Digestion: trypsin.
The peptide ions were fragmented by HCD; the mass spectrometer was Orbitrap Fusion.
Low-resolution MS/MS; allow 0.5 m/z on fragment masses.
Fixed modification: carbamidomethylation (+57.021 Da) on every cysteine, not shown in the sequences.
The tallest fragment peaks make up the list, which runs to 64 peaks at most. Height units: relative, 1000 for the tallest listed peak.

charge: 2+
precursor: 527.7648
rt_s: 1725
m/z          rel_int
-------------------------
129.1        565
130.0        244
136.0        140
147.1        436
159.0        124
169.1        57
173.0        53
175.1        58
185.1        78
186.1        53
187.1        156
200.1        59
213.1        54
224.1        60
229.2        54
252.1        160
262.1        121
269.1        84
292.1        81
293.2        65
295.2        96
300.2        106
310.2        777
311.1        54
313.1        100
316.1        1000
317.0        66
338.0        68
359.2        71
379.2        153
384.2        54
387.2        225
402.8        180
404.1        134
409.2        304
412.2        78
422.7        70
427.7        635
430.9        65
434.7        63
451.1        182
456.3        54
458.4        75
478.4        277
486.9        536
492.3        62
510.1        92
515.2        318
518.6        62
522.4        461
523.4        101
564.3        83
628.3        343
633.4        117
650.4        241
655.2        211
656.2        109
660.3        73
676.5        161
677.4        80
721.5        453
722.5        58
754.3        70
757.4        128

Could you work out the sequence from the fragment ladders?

In neutral form, the 2+ precursor at m/z 527.7648 has a mass of 1053.515 Da.

Beginning at water plus a proton (19.018), read the y ions from the C-terminus:
y1 147.1: +128.1 = K/Q
y2 310.2: +163.1 = Y
y3 409.2: +99.0 = V
y4 522.4: +113.2 = L/I
y5 650.4: +128.0 = K/Q
y6 721.5: +71.1 = A
From: last y ion; to: whole peptide (MH+); difference: 333.0 = perhaps F + W, or M(+15.99) + W (order unknown)

Result: [333.0]A(K/Q)LVY(K/Q), incomplete where a mass is shown. L stands for leucine or isoleucine, which have the same mass.

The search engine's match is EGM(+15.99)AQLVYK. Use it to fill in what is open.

- EGM(+15.99): calculated 333.099, observed 333.0
Its calculated mass is 1053.516 Da, and the precursor gives 1053.515.

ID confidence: 99%
Ion assignments:
m/z 147.1: y1+
m/z 310.2: y2+
m/z 409.2: y3+
m/z 522.4: y4+
m/z 650.4: y5+
m/z 721.5: y6+
m/z 187.1: b2+
m/z 129.1: y1-H2O+
m/z 292.1: y2-H2O+
m/z 633.4: y5-NH3+
m/z 169.1: b2-H2O+
m/z 316.1: b3-H2O+
m/z 387.2: b4-H2O+
m/z 515.2: b5-H2O+
m/z 628.3: b6-H2O+
m/z 159.0: a2+
m/z 136.0: Y immonium
m/z 523.4: y4+ isotope
m/z 722.5: y6+ isotope